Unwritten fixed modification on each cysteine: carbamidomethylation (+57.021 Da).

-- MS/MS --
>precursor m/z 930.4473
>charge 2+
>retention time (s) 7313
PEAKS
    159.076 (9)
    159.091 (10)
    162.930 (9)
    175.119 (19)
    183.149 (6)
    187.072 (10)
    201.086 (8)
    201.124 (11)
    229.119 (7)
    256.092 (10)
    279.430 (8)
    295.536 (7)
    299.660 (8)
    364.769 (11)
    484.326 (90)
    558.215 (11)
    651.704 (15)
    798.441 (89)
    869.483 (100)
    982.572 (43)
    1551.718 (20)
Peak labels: {"869.483": "y_8", "484.326": "y_4", "798.441": "y_7", "982.572": "y_9", "175.119": "y_1", "159.091": "imm W", "256.092": "b_3-18", "187.072": "b_2", "159.076": "a_2", "201.086": "internal AE"}
Rank 1: DASMAESWLAGQEPLVR
Chance of being right: 0.90
PTMs: none
Elemental formula: C80H126N22O27S
Monoisotopic mass: 1858.8883 Da
Error: -4.5 ppm
Share of listed intensity explained: 78%

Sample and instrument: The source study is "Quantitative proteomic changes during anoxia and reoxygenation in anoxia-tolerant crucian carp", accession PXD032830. The sample was digested using trypsin. For these measurements the instrument was Q Exactive.